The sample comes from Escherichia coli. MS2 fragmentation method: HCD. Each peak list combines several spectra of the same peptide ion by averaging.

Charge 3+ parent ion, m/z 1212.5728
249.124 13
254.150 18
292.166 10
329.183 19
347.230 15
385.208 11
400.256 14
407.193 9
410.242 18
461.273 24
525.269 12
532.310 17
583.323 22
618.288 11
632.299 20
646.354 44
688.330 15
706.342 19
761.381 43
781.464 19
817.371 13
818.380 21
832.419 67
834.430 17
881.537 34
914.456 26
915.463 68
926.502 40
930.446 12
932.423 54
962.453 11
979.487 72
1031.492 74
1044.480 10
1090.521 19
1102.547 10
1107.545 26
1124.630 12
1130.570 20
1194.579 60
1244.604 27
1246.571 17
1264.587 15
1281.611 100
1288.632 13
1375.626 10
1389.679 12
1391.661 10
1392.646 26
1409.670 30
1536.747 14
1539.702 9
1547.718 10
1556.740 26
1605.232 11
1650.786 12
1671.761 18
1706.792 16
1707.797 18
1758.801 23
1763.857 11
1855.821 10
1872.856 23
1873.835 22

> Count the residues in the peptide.
33 amino acid residues.

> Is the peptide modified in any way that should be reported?
The answer is no.

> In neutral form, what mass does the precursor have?
Taking the proton mass 1.00728 off the m/z and then multiplying by 3 gives 3634.697 Da.

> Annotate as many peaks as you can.
y3+ +TVK = 347.230 | y4+ +N = 461.273 | y5+ +A = 532.310 | y6+ +N = 646.354 | y7+ +D = 761.381 | y8+ +A = 832.419 | y9+ +F = 979.487 | y10+ +Q = 1107.545 | y11+ +S = 1194.579 | y12+ +S = 1281.611 | y13+ +Q = 1409.670 | y14+ +F = 1556.740 | y15+ +D = 1671.761 | y16+ +S = 1758.801 | y17+ +N = 1872.856 | b4+ = 329.183 | b7+ +VDY = 706.342 | b8+ +K = 834.430 | b11+ +PGN = 1102.547 | b12+ +W = 1288.632 | b13+ +T = 1389.679 | b14+ +F = 1536.747 | b15+ +N = 1650.786 | y9-NH3+ = 962.453 | y10-NH3+ = 1090.521 | y12-NH3+ = 1264.587 | y12-H2O++ = 632.299 | y13-H2O+ = 1391.661 | y13-NH3+ = 1392.646 | y14-NH3+ = 1539.702 | y17-NH3+ = 1855.821 | b3-H2O+ = 254.150 | b5-H2O+ = 410.242 | b6-H2O+ = 525.269 | b7-H2O+ = 688.330 | b9-NH3+ = 914.456 | b19-H2O++ = 1031.492 | internal TF = 249.124 | internal YK = 292.166 | internal LGVD = 385.208 | internal DYK = 407.193 | y17+ isotope = 1873.835

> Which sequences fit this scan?
GTLGVDYKPGNWTFNLNSDFQSSQFADNANTVK
Estimated confidence: 99%
Could also be: nothing close

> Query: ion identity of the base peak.
The signal at m/z 1281.611 corresponds to y12+, namely the last 12 residues (SSQFADNANTVK), charge 1+.